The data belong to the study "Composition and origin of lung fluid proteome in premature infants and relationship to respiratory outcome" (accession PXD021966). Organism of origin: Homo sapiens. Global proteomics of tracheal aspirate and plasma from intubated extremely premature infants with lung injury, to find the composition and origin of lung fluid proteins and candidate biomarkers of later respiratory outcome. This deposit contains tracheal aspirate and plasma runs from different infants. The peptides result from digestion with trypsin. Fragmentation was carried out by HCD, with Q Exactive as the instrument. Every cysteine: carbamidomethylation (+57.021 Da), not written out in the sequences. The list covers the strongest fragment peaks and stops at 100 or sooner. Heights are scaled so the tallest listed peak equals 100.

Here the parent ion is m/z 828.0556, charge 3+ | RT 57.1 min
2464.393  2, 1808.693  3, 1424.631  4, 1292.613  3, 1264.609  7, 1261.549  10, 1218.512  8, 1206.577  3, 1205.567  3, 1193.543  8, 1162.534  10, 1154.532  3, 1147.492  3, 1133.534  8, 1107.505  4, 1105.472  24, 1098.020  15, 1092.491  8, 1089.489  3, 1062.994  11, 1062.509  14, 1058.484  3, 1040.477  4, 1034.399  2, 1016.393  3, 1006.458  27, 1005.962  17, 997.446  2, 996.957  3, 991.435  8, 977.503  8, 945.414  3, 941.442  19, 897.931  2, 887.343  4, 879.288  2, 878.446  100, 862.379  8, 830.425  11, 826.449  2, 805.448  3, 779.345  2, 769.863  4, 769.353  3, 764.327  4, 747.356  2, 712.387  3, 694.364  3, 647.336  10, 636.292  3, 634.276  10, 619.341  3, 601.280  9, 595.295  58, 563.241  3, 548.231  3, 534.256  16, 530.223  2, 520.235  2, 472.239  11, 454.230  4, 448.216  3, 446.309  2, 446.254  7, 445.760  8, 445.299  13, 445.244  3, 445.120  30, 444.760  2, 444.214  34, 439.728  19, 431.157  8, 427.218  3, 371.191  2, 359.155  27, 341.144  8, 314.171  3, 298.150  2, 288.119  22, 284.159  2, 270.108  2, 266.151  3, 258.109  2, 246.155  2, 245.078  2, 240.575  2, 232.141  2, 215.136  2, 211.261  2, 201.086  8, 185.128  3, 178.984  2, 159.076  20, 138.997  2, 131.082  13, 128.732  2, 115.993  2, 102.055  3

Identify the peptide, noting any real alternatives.
SAEALESQELCGTEVPSVPEHGR 99%

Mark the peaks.
232.141 y2 +GR, 595.295 y5 +PEH, 298.150 y5 2+, 694.364 y6 +V, 878.446 y8 +PS, 439.728 y8 2+, 977.503 y9 +V, 1264.609 y12 +GTE, 1424.631 y13 +C, 897.931 y16 2+ +QEL, 941.442 y17 2+ +S, 1005.962 y18 2+ +E, 1062.509 y19 2+ +L, 1098.020 y20 2+ +A, 1162.534 y21 2+ +E, 159.076 b2 +SA, 288.119 b3 +E, 359.155 b4 +A, 472.239 b5 +L, 601.280 b6 +E, 945.414 b9 +SQE, 1058.484 b10 +L, 1218.512 b11 +C, 1154.532 b22 2+, 996.957 y18-H2O 2+, 997.446 y18-NH3 2+, 1089.489 y20-NH3 2+, 270.108 b3-H2O, 341.144 b4-H2O, 454.230 b5-H2O, 1040.477 b10-H2O, 131.082 a2, 185.128 int AL, 201.086 int AE, 258.109 int QE, 266.151 int VPS-H2O, 284.159 int VPS, 314.171 int EAL, 371.191 int QEL, 427.218 int TEVP, 102.055 immonium E, 1006.458 y18 2+ isotope